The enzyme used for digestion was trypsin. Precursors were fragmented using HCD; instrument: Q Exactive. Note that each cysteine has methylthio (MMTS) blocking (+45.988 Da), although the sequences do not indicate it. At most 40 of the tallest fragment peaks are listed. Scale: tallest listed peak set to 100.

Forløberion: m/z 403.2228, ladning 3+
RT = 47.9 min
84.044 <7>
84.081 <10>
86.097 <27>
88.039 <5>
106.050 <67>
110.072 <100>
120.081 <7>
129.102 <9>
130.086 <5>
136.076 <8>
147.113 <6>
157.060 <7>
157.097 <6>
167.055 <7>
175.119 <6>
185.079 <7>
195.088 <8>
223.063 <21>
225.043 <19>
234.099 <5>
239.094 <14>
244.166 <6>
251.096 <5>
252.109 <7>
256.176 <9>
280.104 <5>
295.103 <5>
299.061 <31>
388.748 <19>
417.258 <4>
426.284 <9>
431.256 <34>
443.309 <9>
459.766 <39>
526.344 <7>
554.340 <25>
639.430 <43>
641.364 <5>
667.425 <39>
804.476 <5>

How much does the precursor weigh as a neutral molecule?
1206.647 Da, found by subtracting 1.00728 from the m/z and multiplying the difference by 3.

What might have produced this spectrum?
RVLGQLHGGPSS, probability 0.99

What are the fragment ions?
84.04 = immonium Q-NH3; 86.10 = immonium L/I; 88.04 = y1-H2O; 106.05 = y1; 110.07 = immonium H; 120.08 = b2-NH3 2+; 195.09 = int. HG; 252.11 = int. HGG; 256.18 = b2; 426.28 = b4; 431.26 = b8 2+; 459.77 = b9 2+; 526.34 = a5; 554.34 = b5; 639.43 = a6; 667.43 = b6; 804.48 = b7

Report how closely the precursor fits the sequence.
A theoretical m/z of 403.2229 puts the error at -0.3 ppm.